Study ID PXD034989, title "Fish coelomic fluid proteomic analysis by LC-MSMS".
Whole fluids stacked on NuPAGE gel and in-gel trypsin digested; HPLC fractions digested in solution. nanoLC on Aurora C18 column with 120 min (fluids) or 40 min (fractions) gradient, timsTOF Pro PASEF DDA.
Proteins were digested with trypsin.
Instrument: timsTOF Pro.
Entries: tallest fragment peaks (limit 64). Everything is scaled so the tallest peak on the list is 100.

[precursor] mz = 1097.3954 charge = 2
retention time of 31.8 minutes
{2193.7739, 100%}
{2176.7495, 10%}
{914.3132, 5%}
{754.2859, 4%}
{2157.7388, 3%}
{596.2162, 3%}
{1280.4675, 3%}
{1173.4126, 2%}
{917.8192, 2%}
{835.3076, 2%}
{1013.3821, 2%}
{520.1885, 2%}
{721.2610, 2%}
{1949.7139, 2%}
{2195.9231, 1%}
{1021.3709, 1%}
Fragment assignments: 520.1885 is b4; 596.2162 is y4; 721.2610 is b6; 754.2859 is y6; 835.3076 is b7; 914.3132 is y7; 917.8192 is y15(2+); 1013.3821 is y8; 1021.3709 is b9; 1173.4126 is y9; 1280.4675 is b11; 2193.7739 is prec
Candidate sequences:
1. MDIC[Carbamidomethyl]SNNGEC[Carbamidomethyl]VC[Carbamidomethyl]GTC[Carbamidomethyl]EC[Carbamidomethyl]K (very strong, 99%)
Modified residues: carbamidomethylation on C4, carbamidomethylation on C10, carbamidomethylation on C12, carbamidomethylation on C15 and carbamidomethylation on C17 | Calculated monoisotopic mass: 2192.7724 Da | Share of listed intensity explained: 89% | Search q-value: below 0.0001 | Order taken from the database: M1-I3, S5-N6, G8-E9, G13-T14, C15-K18